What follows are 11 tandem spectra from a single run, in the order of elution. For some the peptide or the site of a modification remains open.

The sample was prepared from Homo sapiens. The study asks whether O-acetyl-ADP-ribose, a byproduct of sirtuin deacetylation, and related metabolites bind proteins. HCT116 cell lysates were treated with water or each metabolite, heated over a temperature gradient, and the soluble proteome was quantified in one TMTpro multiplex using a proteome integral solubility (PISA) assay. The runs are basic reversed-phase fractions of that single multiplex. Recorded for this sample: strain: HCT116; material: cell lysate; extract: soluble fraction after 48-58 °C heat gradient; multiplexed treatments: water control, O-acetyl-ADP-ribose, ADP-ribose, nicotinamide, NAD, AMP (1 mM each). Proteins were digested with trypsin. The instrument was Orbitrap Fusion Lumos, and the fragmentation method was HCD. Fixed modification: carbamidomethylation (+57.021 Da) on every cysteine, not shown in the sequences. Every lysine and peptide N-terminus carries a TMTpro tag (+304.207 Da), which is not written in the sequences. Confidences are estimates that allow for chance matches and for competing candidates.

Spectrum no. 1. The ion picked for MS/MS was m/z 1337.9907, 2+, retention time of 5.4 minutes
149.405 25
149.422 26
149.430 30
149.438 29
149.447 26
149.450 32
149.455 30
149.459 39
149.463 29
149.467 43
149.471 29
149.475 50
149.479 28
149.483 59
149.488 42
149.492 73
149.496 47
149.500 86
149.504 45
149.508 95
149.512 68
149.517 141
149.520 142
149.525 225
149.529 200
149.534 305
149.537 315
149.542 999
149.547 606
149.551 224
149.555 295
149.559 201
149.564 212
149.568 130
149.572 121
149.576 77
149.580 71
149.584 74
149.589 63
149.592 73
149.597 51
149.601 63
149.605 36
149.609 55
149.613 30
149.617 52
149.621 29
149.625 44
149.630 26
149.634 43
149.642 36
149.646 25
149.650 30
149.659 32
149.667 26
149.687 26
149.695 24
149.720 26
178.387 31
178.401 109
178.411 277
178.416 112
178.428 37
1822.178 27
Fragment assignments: none
Match: unidentified
Measured neutral mass: 2673.967 Da

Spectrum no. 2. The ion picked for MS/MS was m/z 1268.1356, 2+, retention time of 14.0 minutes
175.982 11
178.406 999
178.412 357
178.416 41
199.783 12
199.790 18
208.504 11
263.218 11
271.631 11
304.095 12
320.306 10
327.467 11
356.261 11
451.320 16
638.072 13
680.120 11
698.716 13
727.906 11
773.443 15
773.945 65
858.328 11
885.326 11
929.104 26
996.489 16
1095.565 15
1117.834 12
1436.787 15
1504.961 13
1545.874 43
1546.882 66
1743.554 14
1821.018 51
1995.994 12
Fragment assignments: none
Match: not identified
Measured neutral mass: 2534.257 Da

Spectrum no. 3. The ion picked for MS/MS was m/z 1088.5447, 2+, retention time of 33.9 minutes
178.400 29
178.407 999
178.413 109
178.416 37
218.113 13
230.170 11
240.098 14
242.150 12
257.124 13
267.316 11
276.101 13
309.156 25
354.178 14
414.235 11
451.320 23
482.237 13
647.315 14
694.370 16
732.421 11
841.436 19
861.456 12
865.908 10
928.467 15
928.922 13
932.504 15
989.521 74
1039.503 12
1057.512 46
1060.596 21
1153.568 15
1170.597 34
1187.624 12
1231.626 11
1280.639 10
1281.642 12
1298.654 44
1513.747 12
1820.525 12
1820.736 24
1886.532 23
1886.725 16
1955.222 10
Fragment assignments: none
Match: not identified
Measured neutral mass: 2175.075 Da

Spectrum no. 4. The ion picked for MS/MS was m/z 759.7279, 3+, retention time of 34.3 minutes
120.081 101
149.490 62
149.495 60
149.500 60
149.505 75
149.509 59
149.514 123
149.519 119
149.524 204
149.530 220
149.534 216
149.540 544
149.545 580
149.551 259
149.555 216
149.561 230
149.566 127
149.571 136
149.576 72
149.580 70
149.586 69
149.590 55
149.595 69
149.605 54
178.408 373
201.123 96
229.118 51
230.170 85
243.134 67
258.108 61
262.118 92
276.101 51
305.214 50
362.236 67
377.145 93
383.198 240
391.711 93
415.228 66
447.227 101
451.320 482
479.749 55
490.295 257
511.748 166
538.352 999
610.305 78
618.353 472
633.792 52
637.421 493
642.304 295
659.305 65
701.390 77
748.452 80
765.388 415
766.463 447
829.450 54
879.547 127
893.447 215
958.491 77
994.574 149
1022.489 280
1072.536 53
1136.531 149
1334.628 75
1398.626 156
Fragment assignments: y1+ (451.320), y2+ (538.352), y3+ (637.421), y4+ (766.463), y5+ (879.547), y6+ (994.574), b1+ (362.236), b2+ (490.295), b3+ (618.353), b4+ (765.388), b5+ (893.447), b6+ (1022.489), b7+ (1136.531), b9+ (1398.626), y4-H2O+ (748.452), b4-CH4SO+ (701.390), b5-CH4SO+ (829.450), b6-CH4SO+ (958.491), b7-CH4SO+ (1072.536), b9-CH4SO+ (1334.628), DI-CO internal (201.123), DI internal (229.118), IE internal (243.134), QE internal (258.108), NF internal (262.118), QM(ox) internal (276.101), NFD internal (377.145), imm F (120.081), cleaved tag (305.214)
Match: GQQM(ox)QENFDIEVSK
Confidence: 0.99
Other candidates: none in contention
Molecular formula: C85[13C]14H159N21[15N]4O33S
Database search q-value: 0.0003
Protein: Phospholipase DDHD1 (DDHD1, Q8NEL9)
Measured neutral mass: 2276.162 Da

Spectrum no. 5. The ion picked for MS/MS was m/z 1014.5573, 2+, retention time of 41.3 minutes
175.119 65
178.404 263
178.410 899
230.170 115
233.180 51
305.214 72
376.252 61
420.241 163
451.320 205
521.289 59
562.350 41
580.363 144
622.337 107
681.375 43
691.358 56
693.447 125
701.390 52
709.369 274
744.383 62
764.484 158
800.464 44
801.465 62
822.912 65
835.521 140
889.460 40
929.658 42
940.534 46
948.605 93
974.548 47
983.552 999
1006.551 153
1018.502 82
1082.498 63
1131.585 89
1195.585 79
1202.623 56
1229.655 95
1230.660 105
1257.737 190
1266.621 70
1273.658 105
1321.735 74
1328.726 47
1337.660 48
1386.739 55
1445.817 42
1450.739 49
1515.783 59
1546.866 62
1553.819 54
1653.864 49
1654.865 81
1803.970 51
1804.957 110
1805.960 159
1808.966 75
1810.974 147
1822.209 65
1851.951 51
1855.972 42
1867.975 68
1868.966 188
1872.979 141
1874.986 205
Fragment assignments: y1+ (175.119), b1+ (376.252), b4+ (701.390), b5+ (800.464), cleaved tag (305.214)
Match: ATSHVGEIEQELALAR
Confidence: 0.65
Other candidates: none in contention
Measured neutral mass: 2027.100 Da

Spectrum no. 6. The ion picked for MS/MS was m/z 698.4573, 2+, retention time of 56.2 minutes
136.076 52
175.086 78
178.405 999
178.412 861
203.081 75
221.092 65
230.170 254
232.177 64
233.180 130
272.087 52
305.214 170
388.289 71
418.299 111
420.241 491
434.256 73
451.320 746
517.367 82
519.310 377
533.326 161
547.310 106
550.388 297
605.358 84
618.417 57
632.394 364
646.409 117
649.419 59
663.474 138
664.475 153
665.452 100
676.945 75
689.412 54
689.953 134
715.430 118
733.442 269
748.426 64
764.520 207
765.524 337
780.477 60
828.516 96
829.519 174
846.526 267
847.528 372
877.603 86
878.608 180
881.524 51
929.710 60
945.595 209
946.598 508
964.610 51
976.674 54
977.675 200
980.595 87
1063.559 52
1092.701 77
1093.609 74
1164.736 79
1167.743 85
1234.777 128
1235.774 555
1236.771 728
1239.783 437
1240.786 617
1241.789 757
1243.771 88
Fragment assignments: y1+ (451.320), y2+ (550.388), y3+ (663.474), y4+ (764.520), y5+ (877.603), y6+ (976.674), b1+ (420.241), b2+ (519.310), b3+ (632.394), b4+ (733.442), b5+ (846.526), b6+ (945.595), b4-H2O+ (715.430), b5-H2O+ (828.516), cleaved tag (305.214)
Match: DVITLVK
Confidence: 0.95
Other candidates: none in contention
Molecular formula: C52[13C]14H116N10[15N]4O17
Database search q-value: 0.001
Protein: Xylosyl- and glucuronyltransferase LARGE2 (LARGE2, Q8N3Y3)
Measured neutral mass: 1394.900 Da

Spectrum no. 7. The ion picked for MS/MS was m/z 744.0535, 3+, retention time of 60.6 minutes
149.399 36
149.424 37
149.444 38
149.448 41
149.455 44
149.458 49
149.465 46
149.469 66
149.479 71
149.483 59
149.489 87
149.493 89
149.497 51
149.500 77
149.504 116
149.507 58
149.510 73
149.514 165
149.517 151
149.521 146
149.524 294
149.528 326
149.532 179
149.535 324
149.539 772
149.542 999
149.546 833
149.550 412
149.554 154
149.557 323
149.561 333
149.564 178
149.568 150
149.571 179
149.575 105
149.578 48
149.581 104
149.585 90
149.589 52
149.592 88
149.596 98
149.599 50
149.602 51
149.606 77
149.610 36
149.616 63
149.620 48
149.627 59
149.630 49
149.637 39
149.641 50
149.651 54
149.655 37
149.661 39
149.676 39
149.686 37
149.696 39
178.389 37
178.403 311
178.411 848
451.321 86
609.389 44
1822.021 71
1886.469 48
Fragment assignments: none
Match: no peptide assigned
Measured neutral mass: 2229.139 Da

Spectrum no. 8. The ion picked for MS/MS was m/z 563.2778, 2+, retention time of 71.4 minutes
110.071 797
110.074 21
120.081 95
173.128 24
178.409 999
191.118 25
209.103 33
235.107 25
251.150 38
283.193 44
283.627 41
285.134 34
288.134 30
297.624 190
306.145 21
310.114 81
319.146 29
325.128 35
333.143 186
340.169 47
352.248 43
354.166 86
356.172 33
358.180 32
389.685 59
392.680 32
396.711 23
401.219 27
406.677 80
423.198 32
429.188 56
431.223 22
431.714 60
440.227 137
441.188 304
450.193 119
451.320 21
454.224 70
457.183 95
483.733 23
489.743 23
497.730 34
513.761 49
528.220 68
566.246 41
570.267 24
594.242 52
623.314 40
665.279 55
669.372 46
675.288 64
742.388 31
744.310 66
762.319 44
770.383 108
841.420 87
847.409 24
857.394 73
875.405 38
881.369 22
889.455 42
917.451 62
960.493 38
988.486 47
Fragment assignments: none
Match: no reliable match
Measured neutral mass: 1124.541 Da

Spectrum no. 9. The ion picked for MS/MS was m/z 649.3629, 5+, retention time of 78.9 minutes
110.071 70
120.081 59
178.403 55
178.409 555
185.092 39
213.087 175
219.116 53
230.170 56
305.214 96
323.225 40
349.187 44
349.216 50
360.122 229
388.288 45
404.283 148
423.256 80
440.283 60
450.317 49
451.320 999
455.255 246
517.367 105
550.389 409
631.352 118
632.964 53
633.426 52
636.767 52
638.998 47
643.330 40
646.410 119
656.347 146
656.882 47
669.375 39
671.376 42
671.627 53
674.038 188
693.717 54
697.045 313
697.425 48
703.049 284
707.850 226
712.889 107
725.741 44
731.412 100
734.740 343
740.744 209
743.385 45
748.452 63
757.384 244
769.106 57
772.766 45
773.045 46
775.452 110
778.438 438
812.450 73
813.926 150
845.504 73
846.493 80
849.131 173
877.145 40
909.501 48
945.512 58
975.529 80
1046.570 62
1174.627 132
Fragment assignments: none
Match: none found
Measured neutral mass: 3241.778 Da

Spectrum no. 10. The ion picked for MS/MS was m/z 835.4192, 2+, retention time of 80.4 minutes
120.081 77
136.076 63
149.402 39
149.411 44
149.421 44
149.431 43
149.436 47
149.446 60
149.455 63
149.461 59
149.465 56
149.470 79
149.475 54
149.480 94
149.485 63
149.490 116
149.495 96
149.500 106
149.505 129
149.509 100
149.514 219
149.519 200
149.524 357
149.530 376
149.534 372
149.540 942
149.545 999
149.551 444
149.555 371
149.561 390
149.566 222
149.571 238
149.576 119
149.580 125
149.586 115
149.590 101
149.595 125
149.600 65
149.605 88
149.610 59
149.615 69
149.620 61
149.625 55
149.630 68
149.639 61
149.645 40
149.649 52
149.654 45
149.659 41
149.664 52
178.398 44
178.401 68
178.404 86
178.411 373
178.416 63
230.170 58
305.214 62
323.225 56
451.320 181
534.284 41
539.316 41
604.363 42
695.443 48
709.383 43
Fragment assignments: none
Match: not identified
Measured neutral mass: 1668.824 Da

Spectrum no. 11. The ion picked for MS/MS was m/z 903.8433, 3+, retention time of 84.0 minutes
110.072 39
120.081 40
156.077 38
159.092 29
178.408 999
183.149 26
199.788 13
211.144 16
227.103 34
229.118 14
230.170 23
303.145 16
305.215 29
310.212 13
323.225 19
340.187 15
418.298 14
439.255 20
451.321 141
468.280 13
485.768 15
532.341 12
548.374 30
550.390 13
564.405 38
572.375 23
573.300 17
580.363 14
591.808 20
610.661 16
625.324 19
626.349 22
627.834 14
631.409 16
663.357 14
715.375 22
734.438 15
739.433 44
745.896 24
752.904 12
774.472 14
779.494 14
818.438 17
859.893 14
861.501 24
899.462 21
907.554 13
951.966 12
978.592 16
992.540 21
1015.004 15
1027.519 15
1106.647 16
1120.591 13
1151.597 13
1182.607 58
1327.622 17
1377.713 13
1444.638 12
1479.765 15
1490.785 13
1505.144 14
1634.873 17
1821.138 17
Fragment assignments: y1+ (451.321), y2+ (564.405), y4+ (779.494), y5+ (907.554), y6+ (978.592), y7+ (1106.647), b1+ (418.298), b4+ (774.472), b5+ (861.501), b6+ (992.540), b7+ (1120.591), b9+ (1377.713), b10+ (1490.785), cleaved tag (305.215)
Match: LELNSMQEQLIQAQNTLK
Confidence: 0.90
Other candidates: none in contention
Molecular formula: C105[13C]14H203N27[15N]4O37S
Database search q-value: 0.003
Protein: Early endosome antigen 1 (EEA1, Q15075)
Measured neutral mass: 2708.508 Da